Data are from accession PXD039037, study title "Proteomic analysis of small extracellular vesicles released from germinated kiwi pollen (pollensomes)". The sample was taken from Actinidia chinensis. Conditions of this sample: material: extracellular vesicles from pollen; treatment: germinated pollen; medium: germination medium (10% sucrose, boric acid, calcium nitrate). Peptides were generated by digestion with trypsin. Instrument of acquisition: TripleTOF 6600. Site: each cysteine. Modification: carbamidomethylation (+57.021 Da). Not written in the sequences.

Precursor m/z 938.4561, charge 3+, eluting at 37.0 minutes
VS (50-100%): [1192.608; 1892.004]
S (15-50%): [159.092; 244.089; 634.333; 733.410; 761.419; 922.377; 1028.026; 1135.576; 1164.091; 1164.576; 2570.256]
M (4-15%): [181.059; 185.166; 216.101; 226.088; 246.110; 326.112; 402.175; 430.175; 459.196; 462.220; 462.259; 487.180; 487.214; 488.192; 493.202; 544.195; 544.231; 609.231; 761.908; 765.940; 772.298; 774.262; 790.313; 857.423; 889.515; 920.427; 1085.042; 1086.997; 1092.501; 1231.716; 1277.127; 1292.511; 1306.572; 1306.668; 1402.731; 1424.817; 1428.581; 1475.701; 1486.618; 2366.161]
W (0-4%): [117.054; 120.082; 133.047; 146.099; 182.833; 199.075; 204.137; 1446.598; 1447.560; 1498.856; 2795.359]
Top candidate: NEWGGTNYPCLPGHEIVGVVTEVGTK, fairly confident, 90%
Modifications: only the fixed ones; Calculated monoisotopic mass: 2812.3490 Da; Mass error: -0.9 ppm; Bonds covered: 12 of 25; Protein: Mannitol dehydrogenase (CEY00_Acc10513, A0A2R6R629); Position in protein: 59-84; Taxon: Actinidia chinensis; Precursor neutral mass: 2812.346 Da; Stretches of unproven order: N1-E2, P9-L11, P12-G13, H14-V17, G18-V19, T21-K26
Matched peaks: 634.333 (y6), 733.410 (y7), 889.515 (y9), 761.419 (y15^2+), 1892.004 (y18), 1028.026 (y19^2+), 1085.042 (y20^2+), 1135.576 (y21^2+), 1164.091 (y22^2+), 1192.608 (y23^2+), 2570.256 (y24), 857.423 (y24^3+), 244.089 (b2), 430.175 (b3), 922.377 (b8), 1292.511 (b11), 1446.598 (b13), 2366.161 (y23-H2O), 1277.127 (y24-NH3^2+), 1428.581 (b13-H2O), 216.101 (a2), 402.175 (a3), 159.092 (imm. W)